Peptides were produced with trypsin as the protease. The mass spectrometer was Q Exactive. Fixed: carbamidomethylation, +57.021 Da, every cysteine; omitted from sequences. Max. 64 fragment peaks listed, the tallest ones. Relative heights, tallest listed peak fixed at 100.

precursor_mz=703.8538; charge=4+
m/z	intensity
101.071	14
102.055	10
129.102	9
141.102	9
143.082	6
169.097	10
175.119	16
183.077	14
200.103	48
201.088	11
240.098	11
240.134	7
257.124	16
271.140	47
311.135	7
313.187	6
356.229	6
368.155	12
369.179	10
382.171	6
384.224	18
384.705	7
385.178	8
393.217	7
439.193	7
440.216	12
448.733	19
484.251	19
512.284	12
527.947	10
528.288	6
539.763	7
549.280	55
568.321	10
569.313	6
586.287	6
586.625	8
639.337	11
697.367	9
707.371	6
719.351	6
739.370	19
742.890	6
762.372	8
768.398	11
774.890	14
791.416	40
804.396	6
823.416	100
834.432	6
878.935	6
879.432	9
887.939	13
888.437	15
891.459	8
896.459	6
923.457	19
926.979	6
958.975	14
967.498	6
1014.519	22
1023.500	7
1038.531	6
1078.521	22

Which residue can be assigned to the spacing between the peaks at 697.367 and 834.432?
With a residue mass of 137.059, histidine (H) matches the gap of 137.065.

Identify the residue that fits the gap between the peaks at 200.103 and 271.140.
For a gap of 71.037, the match is alanine (A), with residue mass 71.037.

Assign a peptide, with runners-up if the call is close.
AQALQQQQAAEPAAEAKPM(+15.99)HEQHKR
Confidence: 99%

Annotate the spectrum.
175.119: y(1)+; 697.367: y(5)+; 834.432: y(6)+; 1078.521: y(8)+; 539.763: y(8)++; 639.337: y(10)++; 739.370: y(12)++; 774.890: y(13)++; 823.416: y(14)++; 549.280: y(14)+++; 887.939: y(15)++; 923.457: y(16)++; 958.975: y(17)++; 200.103: b(2)+; 271.140: b(3)+; 384.224: b(4)+; 512.284: b(5)+; 768.398: b(7)+; 896.459: b(8)+; 967.498: b(9)+; 1038.531: b(10)+; 1014.519: y(8)-CH4SO+; 707.371: y(12)-CH4SO++; 742.890: y(13)-CH4SO++; 791.416: y(14)-CH4SO++; 878.935: y(15)-H2O++; 891.459: y(16)-CH4SO++; 926.979: y(17)-CH4SO++; 183.077: b(2)-NH3+; 879.432: b(8)-NH3+; 356.229: a(4)+; 141.102: int(PA-CO); 143.082: int(AA); 169.097: int(PA); 201.088: int(AE); 240.134: int(PAA); 257.124: int(QQ); 313.187: int(QAL); 369.179: int(AAEP); 440.216: int(PAAEA); 101.071: Q immonium; 102.055: E immonium; 888.437: y(15)++ isotope